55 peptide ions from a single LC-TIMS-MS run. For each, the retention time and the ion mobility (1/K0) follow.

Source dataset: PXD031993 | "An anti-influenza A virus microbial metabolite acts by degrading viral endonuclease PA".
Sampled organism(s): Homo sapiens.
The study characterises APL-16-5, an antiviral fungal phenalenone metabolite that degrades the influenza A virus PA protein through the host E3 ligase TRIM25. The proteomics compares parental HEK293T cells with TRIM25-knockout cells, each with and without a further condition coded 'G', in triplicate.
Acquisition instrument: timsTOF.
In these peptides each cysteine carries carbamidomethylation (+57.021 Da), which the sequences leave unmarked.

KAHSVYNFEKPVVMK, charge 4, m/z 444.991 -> 1/K0 0.825, RT 22.4 min
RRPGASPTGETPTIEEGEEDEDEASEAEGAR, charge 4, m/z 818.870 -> 1/K0 0.932, RT 24.1 min
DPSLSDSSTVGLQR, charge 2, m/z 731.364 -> 1/K0 1.010, RT 30.3 min
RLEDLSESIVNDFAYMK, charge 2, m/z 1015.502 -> 1/K0 1.197, RT 75.4 min
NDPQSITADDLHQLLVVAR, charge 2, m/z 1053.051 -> 1/K0 1.254, RT 68.9 min
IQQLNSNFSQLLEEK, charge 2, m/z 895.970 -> 1/K0 1.144, RT 60.6 min
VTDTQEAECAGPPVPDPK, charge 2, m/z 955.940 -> 1/K0 1.133, RT 26.1 min
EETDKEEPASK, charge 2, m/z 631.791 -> 1/K0 0.913, RT 6.3 min
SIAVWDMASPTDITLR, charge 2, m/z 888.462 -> 1/K0 1.119, RT 75.8 min
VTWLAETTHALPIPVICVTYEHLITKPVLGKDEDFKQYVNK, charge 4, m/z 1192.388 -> 1/K0 1.265, RT 79.7 min
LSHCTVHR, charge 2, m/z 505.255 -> 1/K0 0.852, RT 6.3 min
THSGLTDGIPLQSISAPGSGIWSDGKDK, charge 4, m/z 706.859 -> 1/K0 0.982, RT 59.6 min
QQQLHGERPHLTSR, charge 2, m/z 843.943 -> 1/K0 1.101, RT 7.2 min
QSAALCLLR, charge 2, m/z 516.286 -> 1/K0 0.863, RT 41.4 min
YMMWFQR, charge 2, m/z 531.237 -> 1/K0 0.864, RT 56.3 min
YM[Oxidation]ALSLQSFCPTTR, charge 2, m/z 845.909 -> 1/K0 1.089, RT 56.3 min
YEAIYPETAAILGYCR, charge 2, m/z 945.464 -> 1/K0 1.154, RT 67.0 min
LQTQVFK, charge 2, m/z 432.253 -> 1/K0 0.803, RT 21.8 min
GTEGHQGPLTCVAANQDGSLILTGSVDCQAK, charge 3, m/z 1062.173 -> 1/K0 1.078, RT 51.3 min
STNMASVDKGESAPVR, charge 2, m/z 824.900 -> 1/K0 1.062, RT 13.2 min
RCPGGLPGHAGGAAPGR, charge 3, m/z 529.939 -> 1/K0 0.867, RT 7.9 min
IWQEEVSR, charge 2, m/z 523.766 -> 1/K0 0.865, RT 21.0 min
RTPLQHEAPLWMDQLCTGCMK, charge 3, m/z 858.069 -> 1/K0 0.984, RT 51.7 min
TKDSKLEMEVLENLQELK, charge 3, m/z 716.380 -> 1/K0 0.918, RT 64.5 min
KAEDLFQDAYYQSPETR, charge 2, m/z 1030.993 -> 1/K0 1.189, RT 41.9 min
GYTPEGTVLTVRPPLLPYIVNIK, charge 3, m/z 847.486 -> 1/K0 0.993, RT 81.9 min
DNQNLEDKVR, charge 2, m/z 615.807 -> 1/K0 0.956, RT 10.3 min
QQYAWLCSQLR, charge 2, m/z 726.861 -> 1/K0 1.026, RT 51.2 min
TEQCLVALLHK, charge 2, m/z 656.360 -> 1/K0 0.997, RT 42.9 min
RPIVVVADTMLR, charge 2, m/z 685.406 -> 1/K0 1.014, RT 45.5 min
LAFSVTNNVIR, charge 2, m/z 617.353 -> 1/K0 0.934, RT 50.7 min
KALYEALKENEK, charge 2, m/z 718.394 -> 1/K0 1.032, RT 16.5 min
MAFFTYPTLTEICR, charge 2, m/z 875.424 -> 1/K0 1.130, RT 77.9 min
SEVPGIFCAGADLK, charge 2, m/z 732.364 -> 1/K0 0.999, RT 55.8 min
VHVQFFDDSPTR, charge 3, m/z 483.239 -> 1/K0 0.790, RT 37.0 min
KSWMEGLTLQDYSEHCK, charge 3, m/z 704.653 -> 1/K0 0.972, RT 46.2 min
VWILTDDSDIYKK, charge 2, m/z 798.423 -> 1/K0 1.099, RT 51.8 min
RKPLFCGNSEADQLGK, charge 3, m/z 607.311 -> 1/K0 0.870, RT 18.5 min
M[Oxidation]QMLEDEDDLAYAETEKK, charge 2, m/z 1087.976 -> 1/K0 1.214, RT 35.7 min
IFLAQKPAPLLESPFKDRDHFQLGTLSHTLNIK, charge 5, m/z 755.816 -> 1/K0 1.030, RT 65.5 min
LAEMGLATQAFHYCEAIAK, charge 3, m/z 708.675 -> 1/K0 0.971, RT 59.3 min
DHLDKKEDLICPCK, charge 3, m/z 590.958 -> 1/K0 0.862, RT 14.5 min
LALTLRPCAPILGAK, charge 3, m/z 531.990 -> 1/K0 0.877, RT 57.0 min
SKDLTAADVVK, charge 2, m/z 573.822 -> 1/K0 0.906, RT 17.0 min
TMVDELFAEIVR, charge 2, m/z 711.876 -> 1/K0 0.982, RT 85.9 min
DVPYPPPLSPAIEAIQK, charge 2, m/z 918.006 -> 1/K0 1.151, RT 72.4 min
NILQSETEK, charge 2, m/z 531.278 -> 1/K0 0.874, RT 17.0 min
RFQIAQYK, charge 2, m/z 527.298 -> 1/K0 0.882, RT 19.8 min
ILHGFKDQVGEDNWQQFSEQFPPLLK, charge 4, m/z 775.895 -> 1/K0 0.971, RT 73.4 min
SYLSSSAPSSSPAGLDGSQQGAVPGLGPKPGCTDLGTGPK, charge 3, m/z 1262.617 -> 1/K0 1.172, RT 49.6 min
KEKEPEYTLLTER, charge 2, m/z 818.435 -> 1/K0 1.065, RT 25.8 min
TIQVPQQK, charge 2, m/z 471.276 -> 1/K0 0.827, RT 13.6 min
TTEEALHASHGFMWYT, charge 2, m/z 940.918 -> 1/K0 1.168, RT 51.4 min
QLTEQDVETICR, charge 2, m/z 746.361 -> 1/K0 1.024, RT 30.5 min
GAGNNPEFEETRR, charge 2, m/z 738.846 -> 1/K0 1.007, RT 9.3 min